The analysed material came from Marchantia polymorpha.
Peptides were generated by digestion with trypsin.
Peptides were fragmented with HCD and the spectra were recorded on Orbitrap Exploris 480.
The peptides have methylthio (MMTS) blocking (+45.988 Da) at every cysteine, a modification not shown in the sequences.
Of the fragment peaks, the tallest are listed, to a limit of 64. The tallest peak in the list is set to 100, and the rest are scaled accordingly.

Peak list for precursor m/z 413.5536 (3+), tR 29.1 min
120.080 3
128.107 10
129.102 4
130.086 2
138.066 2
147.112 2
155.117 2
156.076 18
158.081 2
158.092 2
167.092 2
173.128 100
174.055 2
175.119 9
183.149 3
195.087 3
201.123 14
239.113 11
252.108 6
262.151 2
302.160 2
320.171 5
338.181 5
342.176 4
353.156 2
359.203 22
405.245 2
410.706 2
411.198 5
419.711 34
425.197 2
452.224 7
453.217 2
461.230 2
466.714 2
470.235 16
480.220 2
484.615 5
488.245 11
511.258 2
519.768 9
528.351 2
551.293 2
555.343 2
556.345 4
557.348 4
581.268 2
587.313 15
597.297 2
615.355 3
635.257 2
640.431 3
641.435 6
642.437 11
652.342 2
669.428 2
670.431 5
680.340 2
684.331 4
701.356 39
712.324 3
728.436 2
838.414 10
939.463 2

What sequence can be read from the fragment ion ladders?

Neutral precursor mass: 1237.639 Da, from m/z 413.5536 at charge 3+.

Take water plus a proton (19.018) as the start and read the y series from the C-terminus:
y1 175.119: +156.101 = R
y2 262.151: +87.032 = S
y3 359.203: +97.052 = P
y4 488.245: +129.042 = E
y5 587.313: +99.068 = V
y6 701.356: +114.043 = N
y7 838.414: +137.058 = H
y8 939.463: +101.049 = T
Difference between MH+ and the last y ion: 299.18 = maybe L/I + W; order not shown

b ions, from the N-terminus, starting at a proton (1.007):
b2 201.123: +200.116 = maybe L/I + S, or T + V; order not shown
b ion 652.342: +451.219 = residues not identified by this step

Across the two ladders, b 201.123 to the complement of y 939.463: 99.07 = V

Reading, N- to C-terminus: [gap 200.116]VTHNVEPSR (unresolved stretches are given as masses).

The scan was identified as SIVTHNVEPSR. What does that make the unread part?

200.116: SI, 200.116 by calculation
Its calculated mass is 1237.641 Da, and the precursor gives 1237.639.

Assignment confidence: 99%
Identified fragments: 158.09 y(1)-NH3, 173.13 a(2), 175.12 y(1), 201.12 b(2), 239.11 int(TH), 252.11 int(HN), 262.15 y(2), 320.17 int(VTH-H2O), 338.18 int(VTH), 342.18 y(3)-NH3, 353.16 int(THN), 359.20 y(3), 410.71 y(7)-H2O++, 411.20 y(7)-NH3++, 419.71 y(7)++, 452.22 int(VTHN), 461.23 y(8)-H2O++, 470.24 y(8)++, 480.22 int(HNVE), 488.25 y(4), 511.26 y(9)-NH3++, 519.77 y(9)++, 587.31 y(5), 652.34 b(6), 684.33 y(6)-NH3, 701.36 y(6), 838.41 y(7), 939.46 y(8)